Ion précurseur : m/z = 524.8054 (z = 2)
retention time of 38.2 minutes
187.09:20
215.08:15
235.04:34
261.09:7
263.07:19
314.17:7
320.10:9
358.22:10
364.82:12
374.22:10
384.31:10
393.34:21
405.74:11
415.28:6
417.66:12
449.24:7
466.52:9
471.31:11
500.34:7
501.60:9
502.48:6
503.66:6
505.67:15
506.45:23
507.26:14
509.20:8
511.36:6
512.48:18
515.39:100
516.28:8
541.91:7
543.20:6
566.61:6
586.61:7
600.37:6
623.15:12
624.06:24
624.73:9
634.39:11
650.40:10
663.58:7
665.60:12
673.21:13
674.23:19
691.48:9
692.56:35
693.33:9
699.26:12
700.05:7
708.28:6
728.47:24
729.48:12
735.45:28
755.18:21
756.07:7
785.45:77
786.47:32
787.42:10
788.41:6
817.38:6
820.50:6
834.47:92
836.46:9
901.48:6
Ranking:
- TIVTYLNPK: 0.99
PTMs: none
Monoisotopic mass: 1047.5964 Da
Intensity explained: 31%
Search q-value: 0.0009
Peak identities:
a2 187.09
b2 215.08
b3 314.17
y3 358.22
b4 415.28
y4 471.31
precursor-H2O²⁺ 515.39
y5 634.39
b6 691.48
y6 735.45
y7-NH3 817.38
y7 834.47

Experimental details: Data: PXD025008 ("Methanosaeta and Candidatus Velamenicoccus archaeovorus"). The sample: run type: fraction series; organism: Methanosaeta and Candidatus Velamenicoccus archaeovorus (enrichment culture); material: cells; medium: methanogenic medium with limonene as carbon source; extract: 10 000 S pellet (10kS cells); fraction: gel slice 01. Proteolysis was carried out with trypsin. Acquisition: CID on LTQ Orbitrap Velos. Fragment tolerance: 0.5 m/z.